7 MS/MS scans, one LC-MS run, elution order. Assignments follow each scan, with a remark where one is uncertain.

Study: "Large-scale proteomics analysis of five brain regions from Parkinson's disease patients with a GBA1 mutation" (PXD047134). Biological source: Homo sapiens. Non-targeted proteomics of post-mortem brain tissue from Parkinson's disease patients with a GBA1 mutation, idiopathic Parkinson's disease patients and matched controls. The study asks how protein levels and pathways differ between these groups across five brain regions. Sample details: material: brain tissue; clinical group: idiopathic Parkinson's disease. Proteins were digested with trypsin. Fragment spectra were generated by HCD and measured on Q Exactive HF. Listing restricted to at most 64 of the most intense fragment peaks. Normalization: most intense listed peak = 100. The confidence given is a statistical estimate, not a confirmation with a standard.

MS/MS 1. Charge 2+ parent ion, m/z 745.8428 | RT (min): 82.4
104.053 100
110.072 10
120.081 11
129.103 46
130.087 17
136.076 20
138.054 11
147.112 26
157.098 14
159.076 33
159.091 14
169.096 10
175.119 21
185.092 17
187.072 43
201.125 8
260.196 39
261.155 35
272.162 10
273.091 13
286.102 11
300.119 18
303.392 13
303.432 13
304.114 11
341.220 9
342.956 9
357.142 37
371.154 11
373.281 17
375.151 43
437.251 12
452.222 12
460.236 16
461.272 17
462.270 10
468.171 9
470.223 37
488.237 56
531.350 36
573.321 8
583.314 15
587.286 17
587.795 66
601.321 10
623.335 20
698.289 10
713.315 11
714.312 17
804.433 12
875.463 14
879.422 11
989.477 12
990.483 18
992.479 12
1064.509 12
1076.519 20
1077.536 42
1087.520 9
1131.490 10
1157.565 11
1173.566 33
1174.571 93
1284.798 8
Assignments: {"y1 +K": 147.112, "y2 +N": 261.155, "y4 +SI": 461.272, "y9": 989.477, "y10 +S": 1076.519, "y11 +P": 1173.566, "y11²⁺": 587.286, "b2 +DA": 187.072, "y1-H2O": 129.103, "y1-NH3": 130.087, "a2": 159.076, "internal PSD": 300.119, "internal PSDA": 371.154, "M immonium": 104.053}
Possible peptides:
- DAMPSDANLN[Deamidated]SINK	weak, 55%
- DAMPSDAN[Deamidated]LNSINK	weak, 40%

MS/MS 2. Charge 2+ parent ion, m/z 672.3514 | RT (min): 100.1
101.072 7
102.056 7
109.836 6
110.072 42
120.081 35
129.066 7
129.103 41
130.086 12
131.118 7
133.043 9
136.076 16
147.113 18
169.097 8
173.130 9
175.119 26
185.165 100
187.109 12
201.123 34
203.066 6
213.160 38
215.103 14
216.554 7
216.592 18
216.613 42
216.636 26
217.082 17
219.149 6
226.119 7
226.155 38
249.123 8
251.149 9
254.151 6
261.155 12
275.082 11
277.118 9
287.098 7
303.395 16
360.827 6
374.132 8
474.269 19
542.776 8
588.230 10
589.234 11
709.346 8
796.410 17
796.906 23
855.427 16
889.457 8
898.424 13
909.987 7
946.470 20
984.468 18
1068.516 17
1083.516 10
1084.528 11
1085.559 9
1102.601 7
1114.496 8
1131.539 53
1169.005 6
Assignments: {"y1 +K": 147.113, "y2 +N": 261.155, "y4 +NV": 474.269, "y8": 855.427, "y10 +FE": 1131.539, "b2 +IV": 213.160, "b9": 984.468, "y1-H2O": 129.103, "y1-NH3": 130.086, "y10-NH3": 1114.496, "a2": 185.165, "internal FED[Dehydrated]": 374.132, "E immonium": 102.056, "F immonium": 120.081}
Possible peptides:
- IVFED[Dehydrated]GNINVNK	strong, 85%
Monoisotopic mass: 1342.6881 Da

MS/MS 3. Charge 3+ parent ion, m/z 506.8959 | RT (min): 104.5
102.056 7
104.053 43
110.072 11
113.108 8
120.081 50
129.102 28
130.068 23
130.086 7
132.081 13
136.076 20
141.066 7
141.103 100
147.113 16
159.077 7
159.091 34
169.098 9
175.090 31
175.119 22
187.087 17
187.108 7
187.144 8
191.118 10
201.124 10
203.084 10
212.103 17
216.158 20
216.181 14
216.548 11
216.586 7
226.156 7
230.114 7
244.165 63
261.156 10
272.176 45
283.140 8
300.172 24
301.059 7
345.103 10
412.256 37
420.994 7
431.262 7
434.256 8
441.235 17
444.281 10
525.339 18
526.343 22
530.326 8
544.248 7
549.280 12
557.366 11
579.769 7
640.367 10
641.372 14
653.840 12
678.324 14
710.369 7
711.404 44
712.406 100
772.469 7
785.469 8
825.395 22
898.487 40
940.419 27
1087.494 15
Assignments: {"y1 +R": 175.119, "y3 +MK": 434.256, "y4 +N[Deamidated]": 549.280, "y5 +E": 678.324, "y6 +F": 825.395, "y7 +D": 940.419, "y8 +F": 1087.494, "y8²⁺": 544.248, "y9²⁺ +A": 579.769, "b2 +MA": 203.084, "a2": 175.090, "internal AGT-H2O": 212.103, "internal AGT": 230.114, "E immonium": 102.056, "M immonium": 104.053, "F immonium": 120.081}
Possible peptides:
- MAGTAFDFEN[Deamidated]MKR	very strong, 99%
Monoisotopic mass: 1517.6643 Da

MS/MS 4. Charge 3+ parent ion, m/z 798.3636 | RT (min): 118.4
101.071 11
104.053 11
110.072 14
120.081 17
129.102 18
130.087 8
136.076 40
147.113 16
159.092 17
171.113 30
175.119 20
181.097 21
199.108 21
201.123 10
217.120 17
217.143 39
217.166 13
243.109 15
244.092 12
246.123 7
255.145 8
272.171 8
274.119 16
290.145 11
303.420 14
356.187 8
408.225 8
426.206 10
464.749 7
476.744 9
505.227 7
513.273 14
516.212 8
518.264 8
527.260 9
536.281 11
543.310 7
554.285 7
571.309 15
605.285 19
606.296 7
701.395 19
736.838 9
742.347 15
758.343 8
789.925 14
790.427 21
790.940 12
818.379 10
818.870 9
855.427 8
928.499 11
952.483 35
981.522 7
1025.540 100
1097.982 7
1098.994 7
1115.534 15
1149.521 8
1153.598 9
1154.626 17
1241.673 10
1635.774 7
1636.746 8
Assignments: {"y1 +R": 175.119, "y2 +D": 290.145, "y4 +VE": 518.264, "y5 +S": 605.285, "y6 +H": 742.347, "y7 +I": 855.427, "y8 +P": 952.483, "y8²⁺": 476.744, "y9 +Y": 1115.534, "y12²⁺ +NQD": 736.838, "y13²⁺ +Y": 818.379, "y18²⁺": 1097.982, "b2 +PT": 199.108, "b5 +MAD": 516.212, "b7 +EL": 758.343, "b2-H2O": 181.097, "a2": 171.113, "Q immonium": 101.071, "M immonium": 104.053, "H immonium": 110.072, "Y immonium": 136.076}
Possible peptides:
- PTMADELYNQDYPIHSVEDR	very strong, 99%
Monoisotopic mass: 2392.0641 Da

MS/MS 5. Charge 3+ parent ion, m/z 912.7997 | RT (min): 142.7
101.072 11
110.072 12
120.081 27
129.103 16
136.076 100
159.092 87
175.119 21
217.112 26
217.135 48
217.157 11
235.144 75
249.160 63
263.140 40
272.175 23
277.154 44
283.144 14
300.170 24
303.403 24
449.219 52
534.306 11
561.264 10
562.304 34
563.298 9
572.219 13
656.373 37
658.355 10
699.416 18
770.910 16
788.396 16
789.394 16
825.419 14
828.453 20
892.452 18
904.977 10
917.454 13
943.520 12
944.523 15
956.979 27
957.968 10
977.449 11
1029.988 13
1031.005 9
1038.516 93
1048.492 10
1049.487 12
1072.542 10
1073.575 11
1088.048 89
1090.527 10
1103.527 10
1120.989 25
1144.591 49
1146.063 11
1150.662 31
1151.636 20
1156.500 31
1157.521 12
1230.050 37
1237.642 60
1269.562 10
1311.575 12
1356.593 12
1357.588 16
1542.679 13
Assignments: {"y1 +R": 175.119, "y6": 699.416, "y7 +E": 828.453, "y16²⁺": 956.979, "y17²⁺ +Y": 1038.516, "y18²⁺ +V": 1088.048, "y19²⁺ +L": 1144.591, "y20³⁺ +W": 825.419, "b2 +YV": 263.140, "b3 +W": 449.219, "b4 +L": 562.304, "a2": 235.144, "a4": 534.306, "internal WL-CO": 272.175, "internal WL": 300.170, "Q immonium": 101.072, "Y immonium": 136.076, "W immonium": 159.092}
Possible peptides:
- YVWLVYEQDRPLKCDEPILSNR	strong, 90%
Monoisotopic mass: 2735.3741 Da

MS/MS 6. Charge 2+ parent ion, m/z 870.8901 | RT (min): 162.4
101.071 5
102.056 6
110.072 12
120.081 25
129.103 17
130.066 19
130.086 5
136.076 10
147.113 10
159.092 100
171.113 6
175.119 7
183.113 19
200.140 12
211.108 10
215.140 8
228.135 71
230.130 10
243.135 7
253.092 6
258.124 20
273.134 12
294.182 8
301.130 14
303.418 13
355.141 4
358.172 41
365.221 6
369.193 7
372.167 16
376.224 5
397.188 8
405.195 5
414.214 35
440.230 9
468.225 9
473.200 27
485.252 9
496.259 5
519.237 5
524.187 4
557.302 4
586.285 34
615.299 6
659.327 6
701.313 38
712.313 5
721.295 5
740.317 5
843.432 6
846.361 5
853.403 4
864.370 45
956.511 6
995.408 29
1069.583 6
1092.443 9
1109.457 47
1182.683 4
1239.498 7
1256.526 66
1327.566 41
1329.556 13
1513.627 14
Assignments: {"y1 +K": 147.113, "y4 +GD[Dehydrated]G": 358.172, "y5 +D": 473.200, "y6 +L": 586.285, "y7 +D": 701.313, "y8 +Y": 864.370, "y9 +M": 995.408, "y10 +N": 1109.457, "y11 +F": 1256.526, "y12 +A": 1327.566, "b2 +LN": 228.135, "b3 +W": 414.214, "b4 +A": 485.252, "y1-H2O": 129.103, "y1-NH3": 130.086, "y8-H2O": 846.361, "y10-NH3": 1092.443, "y11-NH3": 1239.498, "b2-NH3": 211.108, "b3-NH3": 397.188, "b4-NH3": 468.225, "b5-NH3": 615.299, "a2": 200.140, "internal WA-CO": 230.130, "internal WA": 258.124, "internal NW-CO": 273.134, "internal NW": 301.130, "internal NWA": 372.167, "internal WAF": 405.195, "internal NWAF": 519.237, "F immonium": 120.081, "Y immonium": 136.076, "W immonium": 159.092}
Possible peptides:
- LNWAFNMYDLDGD[Dehydrated]GK	strong, 85%
Monoisotopic mass: 1739.7614 Da

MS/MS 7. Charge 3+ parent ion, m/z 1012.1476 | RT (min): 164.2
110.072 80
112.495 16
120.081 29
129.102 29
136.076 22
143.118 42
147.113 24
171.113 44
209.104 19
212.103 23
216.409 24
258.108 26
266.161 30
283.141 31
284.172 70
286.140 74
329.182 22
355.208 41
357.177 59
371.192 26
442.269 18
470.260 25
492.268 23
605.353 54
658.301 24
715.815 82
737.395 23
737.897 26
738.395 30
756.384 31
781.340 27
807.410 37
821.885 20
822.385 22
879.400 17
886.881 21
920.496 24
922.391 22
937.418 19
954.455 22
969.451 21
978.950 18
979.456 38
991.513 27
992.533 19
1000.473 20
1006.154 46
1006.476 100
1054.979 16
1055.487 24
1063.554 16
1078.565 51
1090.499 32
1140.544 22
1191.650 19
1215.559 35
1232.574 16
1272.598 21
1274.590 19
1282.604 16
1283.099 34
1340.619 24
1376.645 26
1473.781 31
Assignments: {"y1 +K": 147.113, "y2 +H": 284.172, "y3 +A": 355.208, "y4 +H": 492.268, "y5 +L": 605.353, "y7 +SD": 807.410, "y8 +L": 920.496, "y10 +SA": 1078.565, "y11 +L": 1191.650, "y14 +PNA": 1473.781, "y14²⁺": 737.395, "y16²⁺ +D[Cation:Ca]M": 879.400, "y19²⁺ +HVD": 1054.979, "y20²⁺ +A": 1090.499, "y23²⁺ +NAV": 1232.574, "y24²⁺ +T": 1283.099, "b2 +VA": 171.113, "b3 +D": 286.140, "b4 +A": 357.177, "b5 +L": 470.260, "b8 +TNA": 756.384, "b11 +VAH": 1063.554, "b14²⁺ +VDD[Cation:Ca]": 715.815, "b15²⁺ +M": 781.340, "b17²⁺ +PN": 886.881, "b19²⁺ +AL": 978.950, "b24²⁺": 1215.559, "b26²⁺ +LH": 1340.619, "y1-H2O": 129.102, "y2-H2O": 266.161, "y24-NH3²⁺": 1274.590, "a2": 143.118, "a4": 329.182, "a5": 442.269, "prec-H2O³⁺": 1006.154, "prec-NH3³⁺": 1006.476, "internal AH": 209.104, "internal PN": 212.103, "internal ADA": 258.108, "internal PNA": 283.141, "internal ADAL": 371.192, "H immonium": 110.072, "y14²⁺+i": 737.897, "y14²⁺+2i": 738.395, "b19²⁺+i": 979.456, "y19²⁺+i": 1055.487}
Possible peptides:
- VADALTNAVAHVDDMPNALSALSDLHAHK and a calcium ion in place of two protons (+37.947 Da), position not fixed by the fragments	strong, 90%